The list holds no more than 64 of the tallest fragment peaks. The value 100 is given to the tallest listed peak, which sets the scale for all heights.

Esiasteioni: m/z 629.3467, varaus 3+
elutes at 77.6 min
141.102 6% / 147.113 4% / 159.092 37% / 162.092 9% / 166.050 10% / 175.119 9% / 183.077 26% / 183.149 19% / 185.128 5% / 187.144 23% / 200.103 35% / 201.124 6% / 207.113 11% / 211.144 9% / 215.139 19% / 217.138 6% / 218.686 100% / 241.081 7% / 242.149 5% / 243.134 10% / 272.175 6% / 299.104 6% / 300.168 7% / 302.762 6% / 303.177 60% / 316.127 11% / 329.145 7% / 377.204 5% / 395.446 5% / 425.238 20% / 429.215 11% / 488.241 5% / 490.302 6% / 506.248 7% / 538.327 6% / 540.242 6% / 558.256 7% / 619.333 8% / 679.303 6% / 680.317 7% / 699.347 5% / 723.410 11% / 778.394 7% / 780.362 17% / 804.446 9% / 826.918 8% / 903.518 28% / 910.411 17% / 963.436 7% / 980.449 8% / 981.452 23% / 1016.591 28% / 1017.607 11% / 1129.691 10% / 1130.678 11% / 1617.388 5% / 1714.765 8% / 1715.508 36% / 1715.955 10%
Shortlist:
- AQELWELIVK(+57.02)LETEK - 90%
PTMs: carbamidomethylation on K10
Molecular formula: C86H140N20O27
Matched intensity: 28%
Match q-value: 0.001
Precursor neutral mass: 1885.018 Da
Fragment matches: y1 (147.113); y3 (377.204); y4 (506.248); y5 (619.333); y6 (804.446); y7 (903.518); y8 (1016.591); y9 (1129.691); b2 (200.103); b3 (329.145); y4-H2O (488.241); b2-NH3 (183.077); internal ELW (429.215); internal ELWE (558.256); imm W (159.092)

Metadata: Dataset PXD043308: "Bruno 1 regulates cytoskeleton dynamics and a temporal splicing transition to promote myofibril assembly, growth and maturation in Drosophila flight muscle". This one is from Drosophila melanogaster. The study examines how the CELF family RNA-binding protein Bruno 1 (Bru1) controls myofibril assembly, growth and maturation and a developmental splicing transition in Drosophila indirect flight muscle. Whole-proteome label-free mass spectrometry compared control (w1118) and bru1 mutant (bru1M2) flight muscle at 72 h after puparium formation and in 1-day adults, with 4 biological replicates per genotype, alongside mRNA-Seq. Sample conditions: material: flight muscle. The proteins had been digested by trypsin. The fragmentation method was HCD, and the measurements were made on Q Exactive HF.